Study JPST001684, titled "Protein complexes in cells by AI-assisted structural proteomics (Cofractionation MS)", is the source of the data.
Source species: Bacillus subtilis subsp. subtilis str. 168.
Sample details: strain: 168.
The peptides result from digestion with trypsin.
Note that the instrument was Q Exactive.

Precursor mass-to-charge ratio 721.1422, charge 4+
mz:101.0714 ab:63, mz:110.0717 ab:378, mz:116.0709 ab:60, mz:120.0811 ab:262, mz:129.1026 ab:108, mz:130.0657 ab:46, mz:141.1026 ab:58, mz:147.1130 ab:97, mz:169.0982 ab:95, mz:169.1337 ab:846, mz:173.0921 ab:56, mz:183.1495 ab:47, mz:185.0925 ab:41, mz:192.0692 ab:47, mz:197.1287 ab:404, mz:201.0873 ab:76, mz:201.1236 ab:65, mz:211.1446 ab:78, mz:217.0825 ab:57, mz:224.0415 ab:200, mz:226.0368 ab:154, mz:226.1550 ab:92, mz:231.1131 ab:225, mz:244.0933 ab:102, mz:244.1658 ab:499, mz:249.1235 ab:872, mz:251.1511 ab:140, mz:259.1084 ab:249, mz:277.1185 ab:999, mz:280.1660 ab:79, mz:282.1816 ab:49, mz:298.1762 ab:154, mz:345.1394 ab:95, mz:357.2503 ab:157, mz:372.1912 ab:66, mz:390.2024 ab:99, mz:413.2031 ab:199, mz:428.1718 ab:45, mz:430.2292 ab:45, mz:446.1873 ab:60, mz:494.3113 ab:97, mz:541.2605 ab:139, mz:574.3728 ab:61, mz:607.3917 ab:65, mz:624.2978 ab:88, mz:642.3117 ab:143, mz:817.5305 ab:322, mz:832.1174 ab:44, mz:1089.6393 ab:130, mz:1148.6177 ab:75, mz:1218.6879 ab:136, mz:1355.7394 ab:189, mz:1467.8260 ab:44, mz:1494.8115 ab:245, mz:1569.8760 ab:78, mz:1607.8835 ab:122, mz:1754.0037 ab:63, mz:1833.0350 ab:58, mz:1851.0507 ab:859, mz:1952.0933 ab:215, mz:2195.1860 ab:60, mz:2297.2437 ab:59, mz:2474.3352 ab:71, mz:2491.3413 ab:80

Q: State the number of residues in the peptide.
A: Residue count: 26.

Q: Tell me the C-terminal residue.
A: Lysine, symbol K.

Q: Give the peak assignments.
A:
m/z 277.1185: b2
m/z 249.1235: a2
m/z 1851.0507: y17
m/z 169.1337: internal PV-CO
m/z 244.1658: y2
m/z 197.1287: internal PV
m/z 110.0717: immonium H
m/z 817.5305: y7
m/z 120.0811: immonium F
m/z 259.1084: b2-H2O
m/z 1952.0933: y18
m/z 413.2031: internal PVTD
m/z 1355.7394: y12
m/z 357.2503: y3
m/z 298.1762: internal PVT
m/z 642.3117: internal PVTDQT
m/z 251.1511: internal LH
m/z 541.2605: internal PVTDQ
m/z 1218.6879: y11
m/z 1089.6393: y10
m/z 129.1026: y1-H2O
m/z 244.0933: internal DQ
m/z 390.2024: b3
m/z 147.1130: y1
m/z 494.3113: y4
m/z 345.1394: internal TDQ
m/z 169.0982: internal PA
m/z 226.1550: y2-H2O
m/z 280.1660: internal PVT-H2O
m/z 1569.8760: y14
m/z 211.1446: internal LP
m/z 1148.6177: y21++
m/z 2474.3352: y23-H2O
m/z 372.1912: b3-H2O
m/z 201.1236: internal VT
m/z 607.3917: y5
m/z 1754.0037: y16
m/z 101.0714: immonium Q
m/z 574.3728: internal PLIHL
m/z 446.1873: internal TDQT
m/z 2195.1860: y20
m/z 141.1026: internal PA-CO
m/z 1833.0350: y17-H2O
m/z 217.0825: internal TD
m/z 282.1816: internal PAL
m/z 183.1495: internal LP-CO

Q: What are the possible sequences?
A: EFLPVTDQTPALTLHEGNTPLIHLPK, probability 0.99